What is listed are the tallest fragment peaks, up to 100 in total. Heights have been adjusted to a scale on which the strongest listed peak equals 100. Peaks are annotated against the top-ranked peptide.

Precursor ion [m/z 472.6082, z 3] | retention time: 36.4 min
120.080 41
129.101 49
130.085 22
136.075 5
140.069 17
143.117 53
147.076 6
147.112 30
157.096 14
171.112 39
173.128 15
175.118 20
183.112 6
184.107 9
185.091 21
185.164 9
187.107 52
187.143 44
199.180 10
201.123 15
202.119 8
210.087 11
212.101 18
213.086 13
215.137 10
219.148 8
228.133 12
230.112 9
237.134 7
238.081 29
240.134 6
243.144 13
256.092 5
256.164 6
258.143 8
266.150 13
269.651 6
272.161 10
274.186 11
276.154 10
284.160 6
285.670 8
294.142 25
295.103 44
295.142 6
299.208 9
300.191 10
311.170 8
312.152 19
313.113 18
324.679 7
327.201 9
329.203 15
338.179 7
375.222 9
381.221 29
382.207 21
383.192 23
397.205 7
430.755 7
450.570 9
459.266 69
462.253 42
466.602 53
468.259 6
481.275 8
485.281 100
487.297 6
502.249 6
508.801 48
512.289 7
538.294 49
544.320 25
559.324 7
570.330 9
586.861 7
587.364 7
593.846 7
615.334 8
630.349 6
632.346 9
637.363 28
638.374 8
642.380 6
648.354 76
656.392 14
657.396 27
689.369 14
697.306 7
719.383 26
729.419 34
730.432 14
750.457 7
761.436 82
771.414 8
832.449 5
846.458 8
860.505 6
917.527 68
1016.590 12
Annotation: y1 (147.11); y2 (276.15); y3 (375.22); y4 (462.25); y5 (648.35); y5++ (324.68); y6 (761.44); y6++ (381.22); y7 (860.51); y7++ (430.76); y8 (917.53); y8++ (459.27); y9 (1016.59); y9++ (508.80); y10++ (544.32); y11++ (593.85); b2 (230.11); y1-H2O (129.10); y1-NH3 (130.09); y2-H2O (258.14); y5-H2O (630.35); b2-H2O (212.10); b2-NH3 (213.09); b3-H2O (311.17); b3-NH3 (312.15); b4-H2O (382.21); b4-NH3 (383.19); b5-H2O (481.28); b6-H2O (538.29); b7-H2O (637.36); b10-H2O++ (512.29); a2 (202.12); prec-H2O+++ (466.60); int VA-CO (143.12); int VG (157.10); int VA (171.11); int TV-CO (173.13); int TV-H2O (183.11); int SV (187.11); int TV (201.12); int AVG (228.13); int VGV (256.16); int TVA (272.16); int IK[Carboxymethyl] (300.19); int VAVG (327.20); int K[Carboxymethyl]SVE (502.25)
Sequence: QTVAVGVIK[Carboxymethyl]SVEK (prob. 0.75) / none of these (prob. 0.25)

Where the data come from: Sample organism: Caenorhabditis elegans. The digest was prepared with trypsin. The mass spectrometer used was Orbitrap Exploris 480, with HCD as the fragmentation method.